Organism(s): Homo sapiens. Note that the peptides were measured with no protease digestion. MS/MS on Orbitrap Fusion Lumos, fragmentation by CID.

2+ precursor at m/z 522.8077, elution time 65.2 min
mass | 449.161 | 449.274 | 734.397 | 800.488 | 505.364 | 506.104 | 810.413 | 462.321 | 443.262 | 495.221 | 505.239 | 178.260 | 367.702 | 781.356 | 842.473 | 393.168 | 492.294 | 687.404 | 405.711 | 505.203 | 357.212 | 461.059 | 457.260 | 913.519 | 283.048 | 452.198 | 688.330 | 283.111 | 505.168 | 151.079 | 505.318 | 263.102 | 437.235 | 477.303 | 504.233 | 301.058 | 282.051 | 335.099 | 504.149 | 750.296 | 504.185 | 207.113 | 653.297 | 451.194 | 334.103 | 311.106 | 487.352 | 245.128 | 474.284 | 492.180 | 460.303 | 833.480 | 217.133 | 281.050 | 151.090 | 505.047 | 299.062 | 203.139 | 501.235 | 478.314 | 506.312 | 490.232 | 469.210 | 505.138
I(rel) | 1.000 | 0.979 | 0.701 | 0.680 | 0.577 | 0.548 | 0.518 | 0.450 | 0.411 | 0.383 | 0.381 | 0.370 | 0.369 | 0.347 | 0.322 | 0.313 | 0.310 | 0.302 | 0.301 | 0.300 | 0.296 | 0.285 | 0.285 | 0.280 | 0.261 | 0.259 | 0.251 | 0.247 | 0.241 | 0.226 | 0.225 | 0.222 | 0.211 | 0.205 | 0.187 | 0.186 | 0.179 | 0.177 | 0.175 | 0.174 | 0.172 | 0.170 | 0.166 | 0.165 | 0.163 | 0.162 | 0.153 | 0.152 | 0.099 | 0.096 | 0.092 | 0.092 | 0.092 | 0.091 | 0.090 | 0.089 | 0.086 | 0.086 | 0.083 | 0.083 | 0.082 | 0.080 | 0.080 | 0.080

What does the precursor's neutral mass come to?
First m/z − 1.00728, then × 2: 1043.601 Da.

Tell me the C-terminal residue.
Residue: leucine or isoleucine (L/I).

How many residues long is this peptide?
It has 9 residues.

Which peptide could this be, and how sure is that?
- FPINKELAL [99%]

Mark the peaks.
  203.139 y2
  217.133 a2
  245.128 b2
  449.274 y8++
  457.260 b8++
  687.404 y6
  800.488 y7
  842.473 b7
  913.519 b8

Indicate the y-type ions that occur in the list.
y2, y6, y7 and y8.

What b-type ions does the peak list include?
b2, b7 and b8.

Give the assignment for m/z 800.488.
Ion: y7. m/z: 800.488. Corresponds to the last 7 residues (INKELAL), charge 1+.